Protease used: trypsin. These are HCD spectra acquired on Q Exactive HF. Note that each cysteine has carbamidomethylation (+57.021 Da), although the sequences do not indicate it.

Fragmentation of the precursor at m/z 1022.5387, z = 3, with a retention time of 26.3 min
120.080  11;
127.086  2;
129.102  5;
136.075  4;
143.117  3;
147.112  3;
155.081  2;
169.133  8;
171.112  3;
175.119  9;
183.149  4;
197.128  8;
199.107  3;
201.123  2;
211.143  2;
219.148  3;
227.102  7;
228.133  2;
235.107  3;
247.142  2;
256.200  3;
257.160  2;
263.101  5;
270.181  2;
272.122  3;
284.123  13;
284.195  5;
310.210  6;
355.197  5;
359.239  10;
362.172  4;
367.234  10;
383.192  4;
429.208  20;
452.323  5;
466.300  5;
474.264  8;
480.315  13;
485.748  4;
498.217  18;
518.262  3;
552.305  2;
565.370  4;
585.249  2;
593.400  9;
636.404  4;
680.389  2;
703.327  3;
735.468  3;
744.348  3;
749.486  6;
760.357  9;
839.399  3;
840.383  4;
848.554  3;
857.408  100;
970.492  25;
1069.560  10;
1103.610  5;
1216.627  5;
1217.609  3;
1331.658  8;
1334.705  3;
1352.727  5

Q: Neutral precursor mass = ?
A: 3064.594 Da. Working: subtract the proton mass 1.00728 from the m/z, then multiply by 3.

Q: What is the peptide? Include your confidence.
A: LGIPVIGVVDTNSSPEGVDFVIPGNDDAIR
Confidence: strong, 90%
Next best: -

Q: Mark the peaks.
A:
m/z 120.08: imm. F
m/z 127.09: internal PG-CO
m/z 143.12: a2
m/z 155.08: internal PG
m/z 169.13: internal PV-CO
m/z 171.11: b2
m/z 175.12: y1
m/z 183.15: internal IP-CO
m/z 197.13: internal PV
m/z 199.11: internal PE-CO
m/z 211.14: internal IP
m/z 219.15: internal FV-CO
m/z 227.10: internal PE
m/z 235.11: internal DF-CO
m/z 247.14: internal FV
m/z 256.20: a3
m/z 263.10: internal DF
m/z 270.18: internal VIG
m/z 272.12: internal SSP
m/z 284.12: internal PEG
m/z 284.20: b3
m/z 310.21: internal IPV
m/z 359.24: y3
m/z 362.17: internal VDF
m/z 367.23: internal GIPV
m/z 383.19: internal PEGV
m/z 429.21: y8++
m/z 452.32: a5
m/z 466.30: internal PVIGV
m/z 474.26: y4
m/z 480.32: b5
m/z 485.75: y9++
m/z 498.22: internal PEGVD
m/z 565.37: internal PVIGVV
m/z 593.40: b6
m/z 703.33: y6
m/z 749.49: b8
m/z 760.36: y7
m/z 839.40: y8-H2O
m/z 840.38: y8-NH3
m/z 848.55: b9
m/z 857.41: y8
m/z 970.49: y9
m/z 1069.56: y10
m/z 1216.63: y11
m/z 1331.66: y12
m/z 1352.73: b14

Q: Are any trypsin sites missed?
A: There are none.